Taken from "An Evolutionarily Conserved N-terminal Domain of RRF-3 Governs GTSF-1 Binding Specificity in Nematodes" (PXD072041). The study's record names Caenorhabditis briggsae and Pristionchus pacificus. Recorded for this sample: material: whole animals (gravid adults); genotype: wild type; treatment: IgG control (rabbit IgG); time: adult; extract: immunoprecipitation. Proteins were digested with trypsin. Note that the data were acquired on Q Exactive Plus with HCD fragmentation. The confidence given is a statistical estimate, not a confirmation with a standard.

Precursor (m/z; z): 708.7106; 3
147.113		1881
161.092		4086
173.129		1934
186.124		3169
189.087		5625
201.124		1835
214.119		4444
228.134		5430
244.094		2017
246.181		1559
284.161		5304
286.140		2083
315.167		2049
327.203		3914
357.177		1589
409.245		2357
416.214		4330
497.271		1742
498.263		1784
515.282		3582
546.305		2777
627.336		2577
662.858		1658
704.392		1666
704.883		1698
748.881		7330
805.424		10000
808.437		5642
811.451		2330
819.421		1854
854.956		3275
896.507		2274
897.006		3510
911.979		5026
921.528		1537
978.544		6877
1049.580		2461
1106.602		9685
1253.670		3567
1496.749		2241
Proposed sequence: TSINVLGDAFGAGIVYHYVK - confident, 99%
Elemental formula: C99H150N24O28 | Mass error: +2.3 ppm | Explained intensity: 89% | Cleavages seen: 16 of 19 | Residues whose order the peaks leave open: T1-S2, G7-D8, V15-Y16
Fragment assignments:
147.113: y1 +K
246.181: y2 +V
409.245: y3 +Y
546.305: y4 +H
808.437: y6 +VY
921.528: y7 +I
978.544: y8 +G
1049.580: y9 +A
1106.602: y10 +G
1253.670: y11 +F
627.336: y11(2+)
662.858: y12(2+) +A
1496.749: y14 +GD
748.881: y14(2+)
805.424: y15(2+) +L
854.956: y16(2+) +V
911.979: y17(2+) +N
189.087: b2 +TS
416.214: b4 +IN
515.282: b5 +V
284.161: b3-H2O
497.271: b5-H2O
161.092: a2
173.129: internal-SI-CO
186.124: internal-NV-CO
201.124: internal-SI
214.119: internal-NV
228.134: internal-IN
244.094: internal-GDA
286.140: internal-LGD
315.167: internal-SIN
327.203: internal-INV
357.177: internal-LGDA